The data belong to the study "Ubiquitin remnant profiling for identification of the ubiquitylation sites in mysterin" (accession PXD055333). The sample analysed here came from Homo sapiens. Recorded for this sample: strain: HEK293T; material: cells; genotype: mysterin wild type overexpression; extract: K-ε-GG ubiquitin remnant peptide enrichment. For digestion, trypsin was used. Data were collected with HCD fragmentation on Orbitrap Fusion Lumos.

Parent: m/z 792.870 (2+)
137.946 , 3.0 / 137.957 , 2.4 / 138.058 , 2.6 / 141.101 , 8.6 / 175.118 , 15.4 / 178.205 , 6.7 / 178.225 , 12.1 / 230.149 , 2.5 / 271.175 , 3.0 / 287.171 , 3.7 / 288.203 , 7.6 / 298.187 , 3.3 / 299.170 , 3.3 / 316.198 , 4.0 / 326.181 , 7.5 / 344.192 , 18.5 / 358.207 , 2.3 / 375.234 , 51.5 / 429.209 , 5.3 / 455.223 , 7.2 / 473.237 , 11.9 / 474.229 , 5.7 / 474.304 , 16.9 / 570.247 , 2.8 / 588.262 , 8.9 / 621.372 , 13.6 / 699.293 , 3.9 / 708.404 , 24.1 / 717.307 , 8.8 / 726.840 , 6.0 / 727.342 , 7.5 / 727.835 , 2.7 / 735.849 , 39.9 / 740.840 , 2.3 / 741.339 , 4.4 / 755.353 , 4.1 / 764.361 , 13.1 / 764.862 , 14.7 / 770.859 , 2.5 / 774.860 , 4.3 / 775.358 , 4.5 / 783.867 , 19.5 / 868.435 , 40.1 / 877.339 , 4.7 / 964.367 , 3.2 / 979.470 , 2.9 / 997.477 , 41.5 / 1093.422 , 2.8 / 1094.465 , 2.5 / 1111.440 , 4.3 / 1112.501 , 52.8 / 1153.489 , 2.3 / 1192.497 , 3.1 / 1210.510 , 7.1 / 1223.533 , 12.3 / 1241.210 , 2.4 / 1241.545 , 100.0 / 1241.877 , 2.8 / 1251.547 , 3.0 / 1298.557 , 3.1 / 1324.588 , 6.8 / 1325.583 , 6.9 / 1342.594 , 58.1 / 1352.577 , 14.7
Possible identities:
  K[+114.0429]TEDEC[+57.0215]SFVSLR, 99%
PTMs: a diglycine remnant of ubiquitin on K1 and carbamidomethylation on C6 | Chemical formula: C65H105N19O25S | Matched intensity: 75% | Cleavages seen: 11 of 11 | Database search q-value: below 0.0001 | Observed mass: 1583.725 Da
Peak annotations: [(175.12, "y1"), (271.18, "y2-NH3"), (288.20, "y2"), (316.20, "a2"), (326.18, "b2-H2O"), (344.19, "b2"), (358.21, "y3-NH3"), (375.23, "y3"), (455.22, "b3-H2O"), (473.24, "b3"), (474.30, "y4"), (570.25, "b4-H2O"), (588.26, "b4"), (621.37, "y5"), (699.29, "b5-H2O"), (708.40, "y6"), (717.31, "b5"), (783.87, "precursor-H2O++"), (868.44, "y7"), (877.34, "b6"), (964.37, "b7"), (979.47, "y8-H2O"), (997.48, "y8"), (1093.42, "b8-H2O"), (1111.44, "b8"), (1112.50, "y9"), (1192.50, "b9-H2O"), (1210.51, "b9"), (1223.53, "y10-H2O"), (1241.55, "y10"), (1324.59, "y11-H2O"), (1325.58, "y11-H2O iso1"), (1342.59, "y11")]